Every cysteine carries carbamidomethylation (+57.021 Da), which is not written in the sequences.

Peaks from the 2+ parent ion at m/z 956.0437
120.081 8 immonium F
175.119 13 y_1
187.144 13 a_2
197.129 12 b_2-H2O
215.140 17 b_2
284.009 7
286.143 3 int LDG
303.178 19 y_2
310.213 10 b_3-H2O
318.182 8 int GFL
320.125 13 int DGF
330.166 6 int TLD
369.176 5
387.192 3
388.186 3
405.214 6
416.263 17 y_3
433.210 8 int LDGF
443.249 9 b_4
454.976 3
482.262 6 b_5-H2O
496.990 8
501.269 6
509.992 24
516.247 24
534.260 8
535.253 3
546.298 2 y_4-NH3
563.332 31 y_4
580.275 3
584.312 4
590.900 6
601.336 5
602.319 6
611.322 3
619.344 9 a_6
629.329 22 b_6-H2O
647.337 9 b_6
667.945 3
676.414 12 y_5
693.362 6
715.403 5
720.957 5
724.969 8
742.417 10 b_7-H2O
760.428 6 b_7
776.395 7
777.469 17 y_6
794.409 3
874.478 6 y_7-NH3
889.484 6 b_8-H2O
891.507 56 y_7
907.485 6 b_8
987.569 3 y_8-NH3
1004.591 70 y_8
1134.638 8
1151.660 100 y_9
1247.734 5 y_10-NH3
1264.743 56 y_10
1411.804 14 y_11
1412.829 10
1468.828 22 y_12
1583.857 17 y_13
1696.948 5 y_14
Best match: LTLDGFLFLNTLFIQR (prob. 0.99)
Mods: none | Molecular formula: C92H143N21O23 | Theoretical neutral mass: 1910.0666 Da | Intensity explained: 78% | Order not shown by the fragments: L1-T2

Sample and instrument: Sample: Homo sapiens. Protease for the digest: trypsin. Fragmentation was carried out by HCD.